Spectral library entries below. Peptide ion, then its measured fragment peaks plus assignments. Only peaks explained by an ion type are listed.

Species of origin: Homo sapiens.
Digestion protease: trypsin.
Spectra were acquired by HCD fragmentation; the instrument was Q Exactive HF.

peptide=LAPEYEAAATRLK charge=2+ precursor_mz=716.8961
BEGIN PEAKS
• 102.055 = 3 immonium E
• 129.103 = 4 y1-18
• 136.076 = 3 immonium Y
• 141.102 = 7 int. AP-28
• 147.113 = 3 y1
• 157.134 = 9 a2
• 169.098 = 14 int. AP
• 185.129 = 6 b2
• 199.108 = 13 int. PE-28
• 227.103 = 28 int. PE
• 293.113 = 3 int. EY
• 390.168 = 11 int. PEY
• 511.787 = 8 y9(2+)
• 517.348 = 5 y4
• 519.211 = 8 int. PEYE
• 576.308 = 4 y10(2+)
• 588.388 = 10 y5
• 590.246 = 5 int. PEYEA
• 615.831 = 4 y11-18(2+)
• 624.834 = 100 y11(2+)
• 659.425 = 15 y6
• 707.895 = 6 precursor-18(2+)
• 730.459 = 25 y7
• 859.504 = 21 y8
• 1022.566 = 29 y9
• 1151.618 = 10 y10
• 1248.666 = 13 y11
END PEAKS
Match probability: 99%

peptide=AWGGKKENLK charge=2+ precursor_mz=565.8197
BEGIN PEAKS
• 84.082 = 24 immonium K-17
• 86.097 = 4 immonium L/I
• 129.103 = 42 y1-18
• 130.087 = 15 y1-17
• 147.113 = 29 y1
• 159.092 = 11 immonium W
• 230.129 = 62 a2
• 243.145 = 5 int. GGK
• 258.124 = 39 b2
• 260.198 = 7 y2
• 374.241 = 7 y3
• 408.751 = 4 y7(2+)
• 428.258 = 4 y8-18(2+)
• 437.263 = 49 y8(2+)
• 485.273 = 6 y4-18
• 500.283 = 6 int. KKEN
• 503.285 = 10 y4
• 521.294 = 4 y9-18(2+)
• 521.789 = 10 y9-17(2+)
• 530.302 = 49 y9(2+)
• 556.820 = 14 precursor-18(2+)
• 557.311 = 13 precursor-17(2+)
• 613.367 = 3 y5-18
• 631.378 = 15 y5
• 757.402 = 3 b7
• 759.474 = 6 y6
• 816.496 = 13 y7
• 855.507 = 8 y8-18
• 856.496 = 9 y8-17
• 871.440 = 6 b8
• 873.518 = 100 y8
• 984.528 = 11 b9
END PEAKS
Match probability: 99%

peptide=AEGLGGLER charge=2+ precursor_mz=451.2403
BEGIN PEAKS
• 84.045 = 6 immonium E-18
• 86.097 = 52 immonium L/I
• 102.056 = 20 immonium E
• 143.118 = 15 int. GL-28
• 158.094 = 3 y1-17
• 171.113 = 7 int. GL
• 173.093 = 74 a2
• 175.119 = 23 y1
• 187.072 = 4 int. EG
• 201.088 = 53 b2
• 228.136 = 3 int. GLG
• 258.109 = 39 b3
• 304.162 = 4 y2
• 417.247 = 2 y3
• 474.267 = 17 y4
• 514.264 = 4 y5-17
• 531.290 = 89 y5
• 644.373 = 12 y6
• 701.396 = 100 y7
END PEAKS
Match probability: 99%

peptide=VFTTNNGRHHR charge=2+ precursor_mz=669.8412
BEGIN PEAKS
• 110.072 = 13 immonium H
• 112.087 = 5 immonium R-17
• 120.081 = 13 immonium F
• 157.109 = 6 y1-18
• 158.093 = 5 y1-17
• 175.119 = 100 y1
• 219.150 = 19 a2
• 247.144 = 14 b2
• 312.179 = 11 y2
• 449.237 = 17 b4
• 487.742 = 4 y8-17(2+)
• 538.255 = 8 y9-17(2+)
• 546.777 = 7 y9(2+)
• 605.343 = 12 y4
• 611.795 = 9 y10-17(2+)
• 620.312 = 7 y10(2+)
• 645.333 = 4 y5-17
• 660.836 = 29 precursor-18(2+)
• 661.331 = 89 precursor-17(2+)
• 759.369 = 4 y6-17
• 873.418 = 9 b8-17
• 890.448 = 14 b8
• 974.467 = 7 y8-17
• 1027.504 = 11 b9
• 1075.516 = 13 y9-17
• 1136.578 = 7 a10
• 1147.535 = 4 b10-17
• 1164.567 = 34 b10
END PEAKS
Match probability: 99%